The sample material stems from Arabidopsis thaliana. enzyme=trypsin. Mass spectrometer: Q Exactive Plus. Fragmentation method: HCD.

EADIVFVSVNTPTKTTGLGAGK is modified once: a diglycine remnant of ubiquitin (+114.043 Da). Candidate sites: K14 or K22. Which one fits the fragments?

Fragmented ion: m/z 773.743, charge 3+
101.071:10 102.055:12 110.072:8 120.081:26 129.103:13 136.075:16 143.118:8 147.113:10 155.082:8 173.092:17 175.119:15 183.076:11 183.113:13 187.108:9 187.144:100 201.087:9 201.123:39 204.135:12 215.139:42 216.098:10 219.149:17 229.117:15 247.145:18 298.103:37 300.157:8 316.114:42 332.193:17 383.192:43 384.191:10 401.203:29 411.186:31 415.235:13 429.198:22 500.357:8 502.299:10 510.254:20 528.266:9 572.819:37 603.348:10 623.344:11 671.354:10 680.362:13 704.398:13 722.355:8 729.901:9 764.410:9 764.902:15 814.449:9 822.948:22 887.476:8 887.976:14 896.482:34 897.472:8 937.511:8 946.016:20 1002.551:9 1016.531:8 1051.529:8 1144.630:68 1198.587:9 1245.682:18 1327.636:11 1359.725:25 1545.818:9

The site is K14, that is, EADIVFVSVNTPTK(gg)TTGLGAGK. Modification at K14 explains y2 at 204.135, y4 at 332.193 and y8 at 704.398; modification at K22 does not.

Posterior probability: 99%
Assigned peaks: 102.055 is a1 | 120.081 is F immonium | 129.103 is y1-18 | 147.113 is y1 | 173.092 is a2 | 183.076 is b2-18 | 187.108 is y2-17 | 201.087 is b2 | 201.123 is internal DI-28 | 204.135 is y2 | 216.098 is internal NT | 219.149 is internal VF-28 | 229.117 is internal DI | 247.145 is internal VF | 298.103 is b3-18 | 300.157 is internal ADI | 316.114 is b3 | 332.193 is y4 | 401.203 is a4 | 411.186 is b4-18 | 429.198 is b4 | 502.299 is y6 | 510.254 is b5-18 | 528.266 is b5 | 572.819 is y11(2+) | 603.348 is y7 | 623.344 is y12(2+) | 671.354 is y13-18(2+) | 680.362 is y13(2+) | 704.398 is y8 | 729.901 is y14(2+) | 764.410 is y15-18(2+) | 764.902 is y15-17(2+) | 822.948 is y16(2+) | 887.476 is y17-18(2+) | 887.976 is y17-17(2+) | 896.482 is y17(2+) | 937.511 is y18-17(2+) | 946.016 is y18(2+) | 1002.551 is y19(2+) | 1144.630 is y11 | 1245.682 is y12 | 1359.725 is y13 | 1545.818 is y15